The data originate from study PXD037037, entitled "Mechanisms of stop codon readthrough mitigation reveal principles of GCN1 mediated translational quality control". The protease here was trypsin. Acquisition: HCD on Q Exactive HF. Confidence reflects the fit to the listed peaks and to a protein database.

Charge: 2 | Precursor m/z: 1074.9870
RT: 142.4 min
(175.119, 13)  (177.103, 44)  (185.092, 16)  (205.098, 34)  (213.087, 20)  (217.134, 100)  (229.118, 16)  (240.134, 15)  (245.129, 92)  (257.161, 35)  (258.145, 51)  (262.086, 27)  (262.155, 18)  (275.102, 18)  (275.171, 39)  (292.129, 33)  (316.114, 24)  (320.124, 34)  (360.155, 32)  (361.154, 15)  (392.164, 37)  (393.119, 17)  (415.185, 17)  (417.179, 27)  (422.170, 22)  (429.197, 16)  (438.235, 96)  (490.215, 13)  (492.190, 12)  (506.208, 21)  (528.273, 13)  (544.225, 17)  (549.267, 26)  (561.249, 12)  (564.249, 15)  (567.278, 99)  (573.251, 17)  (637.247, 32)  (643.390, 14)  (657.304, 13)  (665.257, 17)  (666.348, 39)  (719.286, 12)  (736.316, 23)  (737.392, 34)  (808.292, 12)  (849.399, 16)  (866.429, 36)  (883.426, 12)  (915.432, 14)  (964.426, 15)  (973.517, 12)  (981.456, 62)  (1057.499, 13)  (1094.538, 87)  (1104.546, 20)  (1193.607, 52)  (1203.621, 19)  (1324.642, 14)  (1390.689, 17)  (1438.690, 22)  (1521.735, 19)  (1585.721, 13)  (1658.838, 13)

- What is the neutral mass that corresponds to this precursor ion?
  A neutral mass of 2147.959 Da follows from (m/z − 1.00728) × 2.

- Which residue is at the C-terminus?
  The residue is lysine (K).

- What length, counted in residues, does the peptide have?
  18 residues in total.

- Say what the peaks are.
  [(275.171, "y2+"), (438.235, "y3+"), (567.278, "y4+"), (666.348, "y5+"), (737.392, "y6+"), (866.429, "y7+"), (981.456, "y8+"), (1094.538, "y9+"), (1193.607, "y10+"), (1324.642, "y11+"), (1438.690, "y12+"), (1585.721, "y13+"), (915.432, "y15++"), (205.098, "b2+"), (320.124, "b3+"), (417.179, "b4+"), (564.249, "b5+"), (257.161, "y2-H2O+"), (258.145, "y2-NH3+"), (549.267, "y4-H2O+"), (849.399, "y7-NH3+"), (964.426, "y8-NH3+"), (1521.735, "y13-CH4SO+"), (883.426, "y15-CH4SO++"), (808.292, "b7-NH3+"), (177.103, "a2+"), (292.129, "a3+"), (185.092, "DP-CO internal"), (213.087, "DP internal"), (217.134, "PF-CO internal"), (229.118, "ID internal"), (245.129, "PF internal"), (262.086, "M[+15.9949]N internal"), (316.114, "DEA internal"), (360.155, "FDP internal"), (392.164, "PFM[+15.9949] internal"), (415.185, "DEAV internal"), (429.197, "IDEA internal"), (506.208, "PFM[+15.9949]N internal"), (637.247, "PFM[+15.9949]NM internal"), (736.316, "PFM[+15.9949]NMV internal")]

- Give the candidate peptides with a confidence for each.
  GFDPFM[+15.9949]NMVIDEAVEYQK
Reliability: 99%
Next best: none in contention

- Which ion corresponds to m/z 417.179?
  m/z 417.179 is identified as b4+, representing the first 4 residues (GFDP), charge 1+.

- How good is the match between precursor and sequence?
  Computed m/z 1074.9845, giving +2.4 ppm error.

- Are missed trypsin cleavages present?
  It has none.

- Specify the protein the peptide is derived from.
  Probable small nuclear ribonucleoprotein G (snr-7, Q9N4G9, Caenorhabditis elegans), residues 33 to 50.